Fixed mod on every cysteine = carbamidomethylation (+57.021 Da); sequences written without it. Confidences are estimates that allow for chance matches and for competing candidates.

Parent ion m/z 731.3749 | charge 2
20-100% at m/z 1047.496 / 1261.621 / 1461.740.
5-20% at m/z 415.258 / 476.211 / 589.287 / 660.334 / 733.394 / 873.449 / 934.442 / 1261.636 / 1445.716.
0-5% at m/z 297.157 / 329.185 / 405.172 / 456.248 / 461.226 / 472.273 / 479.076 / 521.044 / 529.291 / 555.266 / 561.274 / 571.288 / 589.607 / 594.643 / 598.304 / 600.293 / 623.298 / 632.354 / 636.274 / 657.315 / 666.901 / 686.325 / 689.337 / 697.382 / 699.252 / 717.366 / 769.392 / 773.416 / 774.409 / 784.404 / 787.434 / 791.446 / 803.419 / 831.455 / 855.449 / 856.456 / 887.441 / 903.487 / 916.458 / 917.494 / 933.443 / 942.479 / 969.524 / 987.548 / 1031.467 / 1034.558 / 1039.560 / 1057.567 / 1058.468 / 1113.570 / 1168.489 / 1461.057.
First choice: TVK(hib)NCLALADDR
Estimated confidence: probable, 90%
Mods: hydroxyisobutyrylation on K3
Calculated mass: 1460.7293 Da
Precursor error: +4.0 ppm
Intensity explained: 71%
Organism: Mus musculus
Precursor neutral mass: 1460.735 Da
Matched peaks: 1461.740 -> prec | 1261.621 -> y10 | 1047.496 -> y9 | 589.287 -> y5 | 660.334 -> y6 | 476.211 -> y4 | 873.449 -> b7 | 415.258 -> b3 | 934.442 -> y8 13C | 933.443 -> y8 | 689.337 -> b5 | 529.291 -> b4 | 855.449 -> b7-H2O | 405.172 -> y3 | 969.524 -> b8-NH3 | 1057.567 -> b9 | 329.185 -> int K(hib)N | 1039.560 -> b9-H2O | 784.404 -> b6-H2O | 773.416 -> y7 | 571.288 -> y5-H2O

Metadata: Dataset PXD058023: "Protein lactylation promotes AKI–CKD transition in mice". Taxon: Mus musculus. Recorded for this sample: material: kidney. Protein cleavage by trypsin. The measurements were made on timsTOF Pro. The peak lists were processed by MaxQuant, which moves fragments of known charge to their 1+ m/z.